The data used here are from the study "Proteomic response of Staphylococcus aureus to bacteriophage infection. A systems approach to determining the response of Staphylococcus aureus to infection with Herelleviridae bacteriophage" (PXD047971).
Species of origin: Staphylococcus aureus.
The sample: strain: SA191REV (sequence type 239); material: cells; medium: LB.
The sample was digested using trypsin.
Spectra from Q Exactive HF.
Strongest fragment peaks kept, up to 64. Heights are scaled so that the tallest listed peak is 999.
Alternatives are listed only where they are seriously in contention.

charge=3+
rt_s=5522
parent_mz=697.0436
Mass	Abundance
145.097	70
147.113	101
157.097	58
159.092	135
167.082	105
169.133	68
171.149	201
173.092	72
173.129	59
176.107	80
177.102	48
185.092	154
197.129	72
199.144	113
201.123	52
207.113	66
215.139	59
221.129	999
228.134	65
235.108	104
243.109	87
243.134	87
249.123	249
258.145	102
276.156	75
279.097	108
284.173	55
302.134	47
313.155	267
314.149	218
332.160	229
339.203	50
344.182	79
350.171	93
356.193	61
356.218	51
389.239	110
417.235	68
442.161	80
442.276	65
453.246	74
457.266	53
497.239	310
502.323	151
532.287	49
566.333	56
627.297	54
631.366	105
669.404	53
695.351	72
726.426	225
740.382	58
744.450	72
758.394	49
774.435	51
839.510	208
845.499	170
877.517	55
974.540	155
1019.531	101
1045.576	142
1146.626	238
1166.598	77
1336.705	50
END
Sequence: VVIGGQQAGLFGGPLYTFHK
How sure: probable, 90%
Calculated mass: 2088.1156 Da
Error: -3.2 ppm
Matched intensity: 12%
Cleavages seen: 9 of 19
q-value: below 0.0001
Taxon: Staphylococcus aureus
Observed mass: 2088.109 Da
Order not shown by the fragments: I3-A8, G9-L10, P14-L15, T17-F18
Fragment assignments:
  147.113 y1
  171.149 a2
  199.144 b2
  284.173 y2
  453.246 y7(2+)
  532.287 y4
  695.351 y5
  1019.531 y9
  1166.598 y10
  1336.705 y12
Looks chimeric with: TFTAETLELLEK (2+, m/z 697.87): b2 249.123, y2 276.156, b3 350.171, y3 389.239, y4 502.323, y5 631.366, y6 744.450, y7 845.499, y8 974.540, y9 1045.576, y10 1146.626